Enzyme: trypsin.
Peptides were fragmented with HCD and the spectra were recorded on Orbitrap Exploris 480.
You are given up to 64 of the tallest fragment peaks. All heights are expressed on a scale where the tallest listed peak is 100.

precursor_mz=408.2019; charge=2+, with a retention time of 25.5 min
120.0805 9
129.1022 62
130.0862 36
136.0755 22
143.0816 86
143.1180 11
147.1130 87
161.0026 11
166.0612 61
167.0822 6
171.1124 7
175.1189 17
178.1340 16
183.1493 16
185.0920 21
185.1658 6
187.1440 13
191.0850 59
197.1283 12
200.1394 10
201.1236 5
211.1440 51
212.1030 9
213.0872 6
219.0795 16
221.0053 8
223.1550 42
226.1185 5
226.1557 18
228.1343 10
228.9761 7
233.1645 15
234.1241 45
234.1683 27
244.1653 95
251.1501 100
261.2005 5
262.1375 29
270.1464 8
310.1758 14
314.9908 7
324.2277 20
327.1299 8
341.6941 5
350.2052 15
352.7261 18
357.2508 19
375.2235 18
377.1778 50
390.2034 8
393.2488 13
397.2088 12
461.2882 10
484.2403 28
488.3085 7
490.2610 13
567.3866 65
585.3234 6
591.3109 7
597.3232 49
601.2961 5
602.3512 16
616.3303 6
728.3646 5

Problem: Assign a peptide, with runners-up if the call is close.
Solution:
  SMLSSYK (0.99)

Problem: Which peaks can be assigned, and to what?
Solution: 147.1130 is y1 | 310.1758 is y2 | 397.2088 is y3 | 484.2403 is y4 | 597.3232 is y5 | 728.3646 is y6 | 219.0795 is b2 | 129.1022 is y1-H2O | 130.0862 is y1-NH3 | 191.0850 is a2 | 136.0755 is Y immonium

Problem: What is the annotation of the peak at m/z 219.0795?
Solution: m/z 219.0795 is b2: the first 2 residues (SM), charge 1+.

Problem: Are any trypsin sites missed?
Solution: Zero.